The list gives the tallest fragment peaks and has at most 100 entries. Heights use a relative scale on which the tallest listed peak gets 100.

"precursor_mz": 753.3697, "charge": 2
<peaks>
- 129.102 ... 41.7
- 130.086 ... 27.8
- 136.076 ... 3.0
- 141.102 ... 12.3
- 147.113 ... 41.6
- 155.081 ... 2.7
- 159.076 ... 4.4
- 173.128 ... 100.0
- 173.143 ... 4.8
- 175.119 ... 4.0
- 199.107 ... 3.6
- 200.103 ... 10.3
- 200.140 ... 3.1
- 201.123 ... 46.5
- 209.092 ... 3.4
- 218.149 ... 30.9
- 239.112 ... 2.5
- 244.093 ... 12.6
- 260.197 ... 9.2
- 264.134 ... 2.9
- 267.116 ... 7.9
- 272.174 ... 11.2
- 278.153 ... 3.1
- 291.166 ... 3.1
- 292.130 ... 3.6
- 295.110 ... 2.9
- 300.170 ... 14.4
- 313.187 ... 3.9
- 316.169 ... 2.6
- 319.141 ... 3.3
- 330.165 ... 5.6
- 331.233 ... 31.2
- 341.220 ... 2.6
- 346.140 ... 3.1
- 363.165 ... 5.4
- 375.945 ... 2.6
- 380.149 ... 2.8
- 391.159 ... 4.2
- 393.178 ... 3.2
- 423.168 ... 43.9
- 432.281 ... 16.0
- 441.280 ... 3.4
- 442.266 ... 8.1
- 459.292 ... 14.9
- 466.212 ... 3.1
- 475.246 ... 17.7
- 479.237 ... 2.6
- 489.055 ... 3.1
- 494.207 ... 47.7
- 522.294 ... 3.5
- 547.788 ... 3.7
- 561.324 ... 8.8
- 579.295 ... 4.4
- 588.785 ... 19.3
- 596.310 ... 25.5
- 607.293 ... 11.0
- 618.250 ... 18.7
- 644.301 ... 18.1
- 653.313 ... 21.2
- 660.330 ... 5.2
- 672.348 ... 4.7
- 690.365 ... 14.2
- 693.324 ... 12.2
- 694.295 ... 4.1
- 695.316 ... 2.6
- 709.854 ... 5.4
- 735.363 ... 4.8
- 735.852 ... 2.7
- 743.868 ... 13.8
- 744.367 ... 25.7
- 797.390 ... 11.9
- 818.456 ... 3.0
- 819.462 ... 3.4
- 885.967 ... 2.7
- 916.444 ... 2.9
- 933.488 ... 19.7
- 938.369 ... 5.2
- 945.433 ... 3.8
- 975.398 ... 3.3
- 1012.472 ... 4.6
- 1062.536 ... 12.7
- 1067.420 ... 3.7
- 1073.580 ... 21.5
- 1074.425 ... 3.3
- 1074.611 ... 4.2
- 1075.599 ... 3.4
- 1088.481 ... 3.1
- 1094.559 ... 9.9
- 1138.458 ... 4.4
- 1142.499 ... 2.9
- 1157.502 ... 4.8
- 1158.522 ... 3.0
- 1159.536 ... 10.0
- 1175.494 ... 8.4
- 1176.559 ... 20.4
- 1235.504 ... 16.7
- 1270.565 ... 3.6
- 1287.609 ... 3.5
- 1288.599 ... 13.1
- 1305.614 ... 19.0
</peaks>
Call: SLENEDKEETLAK 0.99
Mods: none; Elemental formula: C62H104N16O27; Mass error: -0.6 ppm; Matched intensity: 51%; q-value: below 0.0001; Source protein: Microtubule-actin cross-linking factor 1, isoforms 1/2/3/4 (Macf1, Q9QXZ0); Residues: 1035-1047; Species: Mus musculus; Precursor neutral mass: 1504.725 Da; Residues whose order the peaks leave open: none
Ions assigned: y1 = 147.113, y2 = 218.149, y3 = 331.233, y4 = 432.281, y5 = 561.324, y6 = 690.365, y7 = 818.456, y8 = 933.488, y9 = 1062.536, y10++ = 588.785, y11 = 1305.614, y11++ = 653.313, y12++ = 709.854, b2 = 201.123, b3 = 330.165, b10 = 1175.494, b11 = 1288.599, y1-H2O = 129.102, y1-NH3 = 130.086, y2-H2O = 200.140, y6-H2O = 672.348, y10-NH3 = 1159.536, y11-H2O = 1287.609, y11-H2O++ = 644.301, b10-H2O = 1157.502, a2 = 173.128, precursor-H2O++ = 744.367, int. EN = 244.093
Likely interfering peptide: EPSPPSIHGQPSSGK, 2+, precursor 752.88. Ions: y3 = 291.166, y7 = 660.330, y8 = 797.390, y11 = 1094.559

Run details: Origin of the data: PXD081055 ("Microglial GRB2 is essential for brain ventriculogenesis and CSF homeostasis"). Source species: Mus musculus. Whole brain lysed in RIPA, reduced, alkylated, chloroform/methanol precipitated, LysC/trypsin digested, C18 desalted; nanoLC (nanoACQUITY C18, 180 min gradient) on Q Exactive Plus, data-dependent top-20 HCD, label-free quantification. The sample: material: whole brain; genotype: wild type (Grb2 fl/fl control). Protein digestion was performed with trypsin. Instrument: Q Exactive Plus; fragmentation: HCD.